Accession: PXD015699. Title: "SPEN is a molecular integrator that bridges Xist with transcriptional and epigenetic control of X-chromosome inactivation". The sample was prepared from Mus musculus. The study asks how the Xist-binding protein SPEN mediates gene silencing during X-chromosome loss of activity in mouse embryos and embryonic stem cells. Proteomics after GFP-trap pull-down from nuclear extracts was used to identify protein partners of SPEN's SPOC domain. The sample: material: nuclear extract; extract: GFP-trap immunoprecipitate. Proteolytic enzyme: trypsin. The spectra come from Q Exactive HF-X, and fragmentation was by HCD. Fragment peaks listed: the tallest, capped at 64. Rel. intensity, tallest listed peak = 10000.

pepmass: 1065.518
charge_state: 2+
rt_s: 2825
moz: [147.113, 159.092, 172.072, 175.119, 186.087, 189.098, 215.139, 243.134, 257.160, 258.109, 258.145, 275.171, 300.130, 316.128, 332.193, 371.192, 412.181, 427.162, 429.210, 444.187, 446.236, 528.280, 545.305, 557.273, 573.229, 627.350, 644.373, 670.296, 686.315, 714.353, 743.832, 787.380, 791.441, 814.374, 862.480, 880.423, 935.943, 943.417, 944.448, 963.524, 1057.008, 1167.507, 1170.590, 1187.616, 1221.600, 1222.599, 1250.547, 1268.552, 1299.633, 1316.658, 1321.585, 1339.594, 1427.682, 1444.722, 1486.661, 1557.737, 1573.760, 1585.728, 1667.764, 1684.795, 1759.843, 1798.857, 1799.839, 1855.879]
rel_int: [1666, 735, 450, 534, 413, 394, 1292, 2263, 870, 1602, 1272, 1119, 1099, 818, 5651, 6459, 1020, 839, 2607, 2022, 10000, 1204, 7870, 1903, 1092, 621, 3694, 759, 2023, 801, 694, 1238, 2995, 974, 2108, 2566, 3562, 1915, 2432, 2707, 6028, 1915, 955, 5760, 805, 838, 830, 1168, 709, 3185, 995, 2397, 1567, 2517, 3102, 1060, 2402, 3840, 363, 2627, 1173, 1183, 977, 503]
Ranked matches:
  IEQWEQEHSTAFVVNGQK [99%]
PTMs: none
Elemental formula: C94H140N26O31
Calculated monoisotopic mass: 2129.0178 Da
Share of listed intensity explained: 95%
Observed mass: 2129.021 Da
Fragment matches: 147.113 is y1 | 159.092 is immonium W | 172.072 is internal NG | 186.087 is internal GQ | 215.139 is a2 | 243.134 is b2 | 257.160 is y2-H2O | 258.109 is internal EQ | 258.145 is y2-NH3 | 275.171 is y2 | 300.130 is internal NGQ | 316.128 is internal WE | 332.193 is y3 | 371.192 is b3 | 429.210 is y4-NH3 | 444.187 is internal EQW | 446.236 is y4 | 528.280 is y5-NH3 | 545.305 is y5 | 557.273 is b4 | 573.229 is internal EQWE | 627.350 is y6-NH3 | 644.373 is y6 | 670.296 is b11^2+ | 686.315 is b5 | 714.353 is y13-NH3^2+ | 743.832 is b12^2+ | 787.380 is y14^2+ | 791.441 is y7 | 814.374 is b6 | 862.480 is y8 | 880.423 is y15^2+ | 935.943 is y16-NH3^2+ | 943.417 is b7 | 944.448 is y16^2+ | 963.524 is y9 | 1057.008 is precursor-NH3^2+ | 1167.507 is b9 | 1170.590 is y11-NH3 | 1187.616 is y11 | 1250.547 is b10-H2O | 1268.552 is b10 | 1299.633 is y12-NH3 | 1316.658 is y12 | 1321.585 is b11-H2O | 1339.594 is b11 | 1427.682 is y13-NH3 | 1444.722 is y13 | 1486.661 is b12 | 1557.737 is a13 | 1573.760 is y14 | 1585.728 is b13 | 1667.764 is b14-NH3 | 1684.795 is b14 | 1759.843 is y15